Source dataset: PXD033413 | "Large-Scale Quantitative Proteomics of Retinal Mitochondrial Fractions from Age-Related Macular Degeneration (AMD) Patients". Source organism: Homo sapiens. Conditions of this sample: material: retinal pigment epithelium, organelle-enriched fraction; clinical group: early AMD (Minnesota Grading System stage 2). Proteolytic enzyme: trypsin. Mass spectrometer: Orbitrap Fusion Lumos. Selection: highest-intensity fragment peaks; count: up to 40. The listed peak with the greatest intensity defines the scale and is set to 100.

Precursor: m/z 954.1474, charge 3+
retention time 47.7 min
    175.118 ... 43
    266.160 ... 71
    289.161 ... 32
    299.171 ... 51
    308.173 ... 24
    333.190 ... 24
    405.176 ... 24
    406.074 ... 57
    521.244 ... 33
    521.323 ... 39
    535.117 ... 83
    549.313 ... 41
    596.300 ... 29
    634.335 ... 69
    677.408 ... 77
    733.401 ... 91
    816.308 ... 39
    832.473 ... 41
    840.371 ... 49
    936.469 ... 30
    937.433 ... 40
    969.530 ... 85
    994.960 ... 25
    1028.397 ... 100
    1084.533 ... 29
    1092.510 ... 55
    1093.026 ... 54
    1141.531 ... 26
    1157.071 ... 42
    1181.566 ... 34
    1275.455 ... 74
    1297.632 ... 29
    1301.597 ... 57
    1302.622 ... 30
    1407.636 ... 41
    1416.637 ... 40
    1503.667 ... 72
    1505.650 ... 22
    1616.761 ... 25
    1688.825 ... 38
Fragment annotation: 175.118 is y1 +R | 521.244 is y4 +MNT | 634.335 is y5 +I | 733.401 is y6 +V | 832.473 is y7 +V | 969.530 is y8 +H | 1301.597 is y11 +C(cam)GD | 1416.637 is y12 +D | 1503.667 is y13 +S | 1616.761 is y14 +L | 1092.510 is y19++ | 299.171 is b3 +LQG | 549.313 is b5 +LH | 677.408 is b6 +K | 266.160 is internal-HK | 308.173 is internal-GLH
Top hit: LQGLHKPVYHALSDC(cam)GDHVVIMNTR
Reliability: 0.98
Modifications: carbamidomethylation on C15
Molecular formula: C124H198N38O36S2
Monoisotopic mass: 2859.4272 Da
Backbone bonds with an ion: 13 of 24
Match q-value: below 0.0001
Protein match: Large ribosomal subunit protein uL13m (MRPL13, Q9BYD1)
Protein positions: 39-63
Observed mass: 2859.420 Da
Order not fixed by the main ion series: L1-G3, L4-H5, P7-A11, C15-D17, M22-T24